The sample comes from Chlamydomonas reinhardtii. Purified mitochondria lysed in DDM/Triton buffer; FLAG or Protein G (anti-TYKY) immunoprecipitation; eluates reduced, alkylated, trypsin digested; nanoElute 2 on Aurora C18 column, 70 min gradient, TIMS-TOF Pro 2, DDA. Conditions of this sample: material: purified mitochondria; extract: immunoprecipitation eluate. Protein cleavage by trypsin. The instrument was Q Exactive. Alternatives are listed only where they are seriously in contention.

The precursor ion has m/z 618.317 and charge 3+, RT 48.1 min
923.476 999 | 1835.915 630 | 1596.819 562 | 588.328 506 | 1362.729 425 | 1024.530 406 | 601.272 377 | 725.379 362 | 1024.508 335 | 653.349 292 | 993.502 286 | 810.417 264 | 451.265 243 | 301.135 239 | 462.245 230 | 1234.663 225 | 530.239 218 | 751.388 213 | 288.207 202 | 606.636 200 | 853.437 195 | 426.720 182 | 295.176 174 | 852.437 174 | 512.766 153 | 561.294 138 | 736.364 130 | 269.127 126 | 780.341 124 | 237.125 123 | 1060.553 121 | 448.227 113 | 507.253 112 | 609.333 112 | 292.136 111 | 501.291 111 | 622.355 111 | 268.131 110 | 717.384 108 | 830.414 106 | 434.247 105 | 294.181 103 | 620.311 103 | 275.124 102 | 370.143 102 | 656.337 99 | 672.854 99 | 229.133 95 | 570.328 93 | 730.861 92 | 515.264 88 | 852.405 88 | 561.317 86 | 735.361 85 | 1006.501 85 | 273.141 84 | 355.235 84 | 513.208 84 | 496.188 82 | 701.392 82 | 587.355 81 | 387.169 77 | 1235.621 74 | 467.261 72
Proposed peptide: QQFSGAPLTATYHYLR (99%)
Theoretical neutral mass: 1851.9268 Da
Backbone bonds with an ion: 12 of 15
Protein's organism: Chlamydomonas reinhardtii
Observed mass: 1851.929 Da
Order not fixed by the main ion series: P7-L8, L15-R16
Identified fragments:
923.476 → y7
1596.819 → y14
588.328 → y4
1362.729 → y12
1024.530 → y8
601.272 → b6-18
725.379 → y13(2+)
653.349 → y11(2+)
451.265 → y3
462.245 → y7(2+)
1234.663 → y10
530.239 → b5-18
751.388 → y5
288.207 → y2
426.720 → y6(2+)
852.437 → y6
512.766 → y8(2+)
434.247 → y3-17
672.854 → y12-18(2+)
229.133 → a2
1006.501 → y8-18
387.169 → b3-17